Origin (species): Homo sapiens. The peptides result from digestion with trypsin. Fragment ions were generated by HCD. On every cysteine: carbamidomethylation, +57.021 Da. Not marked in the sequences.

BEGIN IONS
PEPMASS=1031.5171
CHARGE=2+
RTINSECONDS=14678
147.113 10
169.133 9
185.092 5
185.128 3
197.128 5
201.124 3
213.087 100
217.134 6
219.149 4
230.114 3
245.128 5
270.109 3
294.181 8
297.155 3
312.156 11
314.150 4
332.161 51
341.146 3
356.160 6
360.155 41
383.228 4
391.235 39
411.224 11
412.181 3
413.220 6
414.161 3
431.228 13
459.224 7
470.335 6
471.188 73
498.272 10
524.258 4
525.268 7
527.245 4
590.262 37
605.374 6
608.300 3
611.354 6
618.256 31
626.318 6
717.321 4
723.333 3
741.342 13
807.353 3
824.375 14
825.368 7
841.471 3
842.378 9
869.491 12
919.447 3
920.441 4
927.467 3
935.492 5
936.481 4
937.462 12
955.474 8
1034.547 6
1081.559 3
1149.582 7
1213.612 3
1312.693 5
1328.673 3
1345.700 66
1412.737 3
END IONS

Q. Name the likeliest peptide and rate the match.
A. (pyro)-QFPDFVPVDVNTDTIPFK
Assignment confidence: near certain

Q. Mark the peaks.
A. b4 = 471.188, y12 = 1345.700, internal FPD = 360.155, y3 = 391.235, a5 = 590.262, b5 = 618.256, internal PVD = 312.156, internal VPVD = 411.224, y1 = 147.113, y2 = 294.181, internal PDFV = 459.224, y10 = 1149.582, internal PVDVN = 525.268, internal PVDVNT = 626.318, b3 = 356.160, y9 = 1034.547, y8 = 935.492, b6 = 717.321, y12-NH3 = 1328.673

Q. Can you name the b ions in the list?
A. b3, b4, b5 and b6.